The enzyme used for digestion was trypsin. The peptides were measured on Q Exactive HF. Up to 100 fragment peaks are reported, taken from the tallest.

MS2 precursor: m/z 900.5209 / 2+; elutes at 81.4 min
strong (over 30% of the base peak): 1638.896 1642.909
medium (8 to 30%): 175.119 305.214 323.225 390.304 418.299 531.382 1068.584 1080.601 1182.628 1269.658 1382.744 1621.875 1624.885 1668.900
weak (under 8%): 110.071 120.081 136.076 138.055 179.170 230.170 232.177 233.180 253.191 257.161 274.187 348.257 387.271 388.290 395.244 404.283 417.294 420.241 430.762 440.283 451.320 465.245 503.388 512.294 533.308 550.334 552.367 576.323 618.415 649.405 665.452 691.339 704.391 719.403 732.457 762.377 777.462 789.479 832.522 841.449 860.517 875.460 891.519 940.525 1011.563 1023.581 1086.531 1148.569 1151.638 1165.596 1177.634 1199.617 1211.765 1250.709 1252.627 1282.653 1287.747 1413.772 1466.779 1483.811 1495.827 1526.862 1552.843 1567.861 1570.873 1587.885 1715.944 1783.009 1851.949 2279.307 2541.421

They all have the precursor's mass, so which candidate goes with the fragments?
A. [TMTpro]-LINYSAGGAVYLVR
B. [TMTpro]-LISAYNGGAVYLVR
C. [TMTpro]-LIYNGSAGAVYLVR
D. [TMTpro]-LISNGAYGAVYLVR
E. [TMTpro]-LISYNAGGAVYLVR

Answer: D
b and y ions matched in the spectrum: 16 for A, 18 for B, 16 for C, 24 for D and 18 for E.

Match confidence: high, 99%
Assigned peaks: 1269.66 (y12) | 1382.74 (y13) | 418.30 (b1) | 175.12 (y1) | 531.38 (b2) | 305.21 (whole tag) | 1080.60 (b8) | 1182.63 (y11) | 1068.58 (y10) | 390.30 (a1) | 860.52 (b6) | 136.08 (immonium Y) | 1151.64 (b9) | 940.53 (y8) | 777.46 (y7) | 1250.71 (b10) | 618.42 (b3) | 1011.56 (y9) | 732.46 (b4) | 789.48 (b5) | 1023.58 (b7) | 1413.77 (b11) | 550.33 (y4) | 891.52 (prec-H2O++) | 1165.60 (y11-NH3) | 503.39 (a2) | 1252.63 (y12-NH3) | 533.31 (y4-NH3) | 257.16 (y2-NH3) | 387.27 (y3) | 274.19 (y2) | 832.52 (a6) | 649.41 (y5) | 1526.86 (b12)